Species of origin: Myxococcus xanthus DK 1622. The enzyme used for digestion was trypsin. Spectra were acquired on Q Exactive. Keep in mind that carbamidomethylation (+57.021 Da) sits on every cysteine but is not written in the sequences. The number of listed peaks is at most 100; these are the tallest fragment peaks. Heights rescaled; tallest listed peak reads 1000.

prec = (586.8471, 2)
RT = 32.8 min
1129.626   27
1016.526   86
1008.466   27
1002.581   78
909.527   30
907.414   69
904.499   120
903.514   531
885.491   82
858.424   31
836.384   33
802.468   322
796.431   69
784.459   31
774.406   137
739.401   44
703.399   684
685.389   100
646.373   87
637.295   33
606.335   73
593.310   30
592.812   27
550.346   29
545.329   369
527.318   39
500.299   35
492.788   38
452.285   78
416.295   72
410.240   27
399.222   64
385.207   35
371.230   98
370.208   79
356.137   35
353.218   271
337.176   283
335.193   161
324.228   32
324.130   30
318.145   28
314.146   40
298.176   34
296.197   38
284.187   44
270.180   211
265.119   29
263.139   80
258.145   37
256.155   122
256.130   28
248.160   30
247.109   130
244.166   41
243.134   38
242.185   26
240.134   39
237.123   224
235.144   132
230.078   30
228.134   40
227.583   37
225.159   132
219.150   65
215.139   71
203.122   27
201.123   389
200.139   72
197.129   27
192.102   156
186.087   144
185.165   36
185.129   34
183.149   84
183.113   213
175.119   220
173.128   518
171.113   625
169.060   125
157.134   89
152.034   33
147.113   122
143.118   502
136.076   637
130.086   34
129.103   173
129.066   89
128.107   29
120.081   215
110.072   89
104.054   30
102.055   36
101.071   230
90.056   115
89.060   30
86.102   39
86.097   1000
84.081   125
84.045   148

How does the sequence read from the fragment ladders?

The 2+ precursor at m/z 586.8471 corresponds to a neutral mass of 1171.680 Da.

Reading from the C-terminal end, the y series starts at water plus a proton (19.018):
y1 147.113: +128.095 = K
y2 248.160: +101.047 = T
y3 335.193: +87.033 = S
y5 545.329: +210.136 = a gap (could be L/I + P, in either order)
y6 646.373: +101.044 = T
y7 703.399: +57.026 = G
y8 802.468: +99.069 = V
y9 903.514: +101.046 = T
y10 1002.581: +99.067 = V
Last y ion to MH+: 170.11 = a gap (could be A + V, or G + L/I, in either order)

For the b series, read from the N-terminus and start from a proton (1.007):
b2 171.113: +170.106 = a gap (could be A + V, or G + L/I, in either order)
b3 270.180: +99.067 = V
b4 371.230: +101.050 = T
b(n) 527.318: +156.088 = a gap (could be R, or G + V, in either order)

Result: <gap 170.106>VTVGT<gap 210.136>STK, incomplete where a mass is shown.

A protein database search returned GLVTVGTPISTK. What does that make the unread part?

170.106 Da is GL, whose residues add up to 170.106.
210.136 Da is PI, whose residues add up to 210.137.
Whole peptide: calculated 1171.681 Da, measured 1171.680.

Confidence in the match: 0.99
Assigned peaks: 84.081 (K-NH3 immonium), 86.097 (L/I immonium), 129.103 (y(1)-H2O), 130.086 (y(1)-NH3), 143.118 (a(2)), 147.113 (y(1)), 171.113 (b(2)), 173.128 (VT-CO internal), 183.113 (VT-H2O internal), 201.123 (VT internal), 240.134 (TVG-H2O internal), 242.185 (a(3)), 248.160 (y(2)), 256.130 (GTP internal), 258.145 (TVG internal), 270.180 (b(3)), 298.176 (PIS internal), 335.193 (y(3)), 353.218 (b(4)-H2O), 371.230 (b(4)), 399.222 (TPIS internal), 452.285 (b(5)-H2O), 492.788 (y(10)-H2O^2), 527.318 (b(6)), 545.329 (y(5)), 646.373 (y(6)), 685.389 (y(7)-H2O), 703.399 (y(7)), 784.459 (y(8)-H2O), 802.468 (y(8)), 903.514 (y(9)), 1002.581 (y(10))